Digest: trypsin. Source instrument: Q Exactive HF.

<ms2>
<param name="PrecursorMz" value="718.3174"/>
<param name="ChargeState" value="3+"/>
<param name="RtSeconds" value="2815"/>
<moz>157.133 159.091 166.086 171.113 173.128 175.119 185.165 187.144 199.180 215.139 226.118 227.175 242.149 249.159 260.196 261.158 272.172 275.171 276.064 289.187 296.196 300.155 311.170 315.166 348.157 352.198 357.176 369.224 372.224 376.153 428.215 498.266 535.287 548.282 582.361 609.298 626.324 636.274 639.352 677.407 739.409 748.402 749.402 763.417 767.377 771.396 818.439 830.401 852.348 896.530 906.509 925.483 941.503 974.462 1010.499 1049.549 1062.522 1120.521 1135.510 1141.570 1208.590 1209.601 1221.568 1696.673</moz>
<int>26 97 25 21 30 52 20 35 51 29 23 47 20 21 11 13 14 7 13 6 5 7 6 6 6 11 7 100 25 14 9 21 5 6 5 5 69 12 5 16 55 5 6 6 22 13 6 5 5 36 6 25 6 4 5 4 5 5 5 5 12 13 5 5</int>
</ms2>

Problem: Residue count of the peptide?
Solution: Length: 17 residues.

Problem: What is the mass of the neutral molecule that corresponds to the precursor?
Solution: 2151.930 Da, where the mass equals 3 times (m/z − 1.00728).

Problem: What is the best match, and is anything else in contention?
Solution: VM[+15.9949]ELM[+15.9949]DTC[+57.0215]DTWIQEPPR
Probability correct: 99%

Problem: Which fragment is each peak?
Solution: y3 (369.224), imm. W (159.091), y5 (626.324), y6 (739.409), y1 (175.119), y7 (925.483), y4 (498.266), IQ internal (242.149), y2 (272.172), b3 (376.153), C[+57.0215]D internal (276.064), b5 (636.274), y3-NH3 (352.198), a3 (348.157), b7 (852.348), y5-NH3 (609.298), y9 (1141.570)

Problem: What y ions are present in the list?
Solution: y1, y2, y3, y4, y5, y6, y7 and y9.

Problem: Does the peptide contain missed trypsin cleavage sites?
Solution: No, none.

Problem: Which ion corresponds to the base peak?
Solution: m/z 369.224 is assigned as y3, that is, the last 3 residues (PPR), charge 1+.

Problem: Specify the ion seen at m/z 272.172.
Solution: The signal at m/z 272.172 corresponds to y2, namely the last 2 residues (PR), charge 1+.